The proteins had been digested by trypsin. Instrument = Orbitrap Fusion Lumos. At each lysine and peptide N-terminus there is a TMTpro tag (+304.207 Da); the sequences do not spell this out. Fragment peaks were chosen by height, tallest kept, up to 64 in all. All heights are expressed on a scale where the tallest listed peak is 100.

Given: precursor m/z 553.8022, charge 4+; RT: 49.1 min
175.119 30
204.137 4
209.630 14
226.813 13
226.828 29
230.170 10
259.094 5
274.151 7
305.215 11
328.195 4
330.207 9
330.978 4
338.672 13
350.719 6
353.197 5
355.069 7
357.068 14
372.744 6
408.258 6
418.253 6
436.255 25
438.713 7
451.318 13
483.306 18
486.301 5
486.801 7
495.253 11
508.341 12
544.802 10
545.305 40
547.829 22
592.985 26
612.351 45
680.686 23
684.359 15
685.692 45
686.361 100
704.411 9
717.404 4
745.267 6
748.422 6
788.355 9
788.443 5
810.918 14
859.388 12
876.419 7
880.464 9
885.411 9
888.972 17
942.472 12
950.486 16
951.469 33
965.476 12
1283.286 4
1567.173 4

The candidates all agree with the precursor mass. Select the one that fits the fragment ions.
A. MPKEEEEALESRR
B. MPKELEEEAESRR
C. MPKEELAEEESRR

C
Looking at matched b and y ions, we get 11 for A, 11 for B and 15 for C.

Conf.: 99%
Matched peaks: 175.119: y1, 418.253: y3, 209.630: y3(2+), 274.151: y4(2+), 338.672: y5(2+), 876.419: y7, 438.713: y7(2+), 495.253: y8(2+), 888.972: y12(2+), 592.985: y12(3+), 436.255: b1, 483.306: b3(2+), 547.829: b4(2+), 612.351: b5(2+), 704.411: b7(2+), 788.355: y6-17, 859.388: y7-17, 880.464: y12-17(2+), 408.258: a1, 788.443: internal PKEE, 305.215: cleaved tag